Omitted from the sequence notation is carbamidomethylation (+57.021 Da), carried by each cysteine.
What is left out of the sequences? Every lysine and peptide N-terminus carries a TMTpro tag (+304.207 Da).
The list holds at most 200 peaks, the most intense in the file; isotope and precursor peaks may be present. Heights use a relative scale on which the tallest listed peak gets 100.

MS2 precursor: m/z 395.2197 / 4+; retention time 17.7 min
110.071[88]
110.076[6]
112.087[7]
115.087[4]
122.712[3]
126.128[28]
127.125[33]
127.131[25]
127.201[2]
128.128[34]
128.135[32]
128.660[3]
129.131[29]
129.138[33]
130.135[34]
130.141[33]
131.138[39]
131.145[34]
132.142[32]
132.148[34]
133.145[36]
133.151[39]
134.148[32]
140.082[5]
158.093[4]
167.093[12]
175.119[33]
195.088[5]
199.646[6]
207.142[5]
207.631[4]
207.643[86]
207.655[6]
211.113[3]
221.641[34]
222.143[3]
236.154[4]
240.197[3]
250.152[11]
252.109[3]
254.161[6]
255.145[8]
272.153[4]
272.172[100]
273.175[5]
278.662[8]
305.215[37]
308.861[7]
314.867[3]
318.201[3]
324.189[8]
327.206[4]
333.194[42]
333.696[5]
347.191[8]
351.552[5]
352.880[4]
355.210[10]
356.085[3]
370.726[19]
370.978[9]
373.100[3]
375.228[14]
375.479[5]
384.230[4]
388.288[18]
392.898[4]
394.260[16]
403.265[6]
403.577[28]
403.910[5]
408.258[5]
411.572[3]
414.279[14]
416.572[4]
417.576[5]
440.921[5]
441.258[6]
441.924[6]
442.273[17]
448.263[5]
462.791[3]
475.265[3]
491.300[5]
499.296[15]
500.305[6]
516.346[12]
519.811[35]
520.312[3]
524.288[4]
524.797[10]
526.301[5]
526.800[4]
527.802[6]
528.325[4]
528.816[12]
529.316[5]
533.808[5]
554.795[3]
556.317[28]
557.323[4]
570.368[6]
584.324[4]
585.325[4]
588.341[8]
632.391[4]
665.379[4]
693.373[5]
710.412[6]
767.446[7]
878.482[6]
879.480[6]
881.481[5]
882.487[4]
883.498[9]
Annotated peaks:
175.12: y1
272.17: y2
442.27: b1
221.64: b1^2
499.30: b2
250.15: b2^2
556.32: b3
278.66: b3^2
693.37: b4
347.19: b4^2
158.09: y1-17
254.16: y2-18
255.15: y2-17
355.21: y3-98
462.79: y5-98^2
491.30: y6-98^2
519.81: y7-98^2
414.28: a1
528.33: a3
665.38: a4
370.73: p-98^4
167.09: internal-GH-28
195.09: internal-GH
252.11: internal-GGH
570.37: internal-HK
110.07: immonium H
112.09: immonium R-17
305.22: tag ion
126.13: reporter
127.13: reporter
127.13: reporter
128.13: reporter
128.14: reporter
129.13: reporter
129.14: reporter
130.14: reporter
130.14: reporter
131.14: reporter
131.15: reporter
132.14: reporter
132.15: reporter
133.15: reporter
133.15: reporter
134.15: reporter
222.14: b1^2 13C
273.18: y2 13C
370.98: p-98^4 13C
520.31: y7-98^2 13C
557.32: b3 13C
Candidate: HGGHKT(ph)PR
Probability correct: 0.99
PTMs: phosphorylation on T6
Molecular formula: C53[13C]14H111N18[15N]4O19P
Monoisotopic mass: 1576.8485 Da
Matched intensity: 68%
Protein match: 5'-AMP-activated protein kinase subunit beta-1 (PRKAB1, Q9Y478)
Position in protein: 14-21
Order not shown by the fragments: K5-T6

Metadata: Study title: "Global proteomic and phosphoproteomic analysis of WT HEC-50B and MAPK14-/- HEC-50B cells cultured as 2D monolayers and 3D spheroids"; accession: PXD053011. The sample was prepared from Homo sapiens. Recorded for this sample: strain: HEC-50B; material: cells; time: 12 days culture; extract: phosphopeptides (Fe-NTA enrichment); mixed conditions: wild type and MAPK14 knockout, 2D monolayer and 3D spheroid; fraction: 3. Proteins were cut into peptides with trypsin. Measured on Orbitrap Exploris 480 (HCD).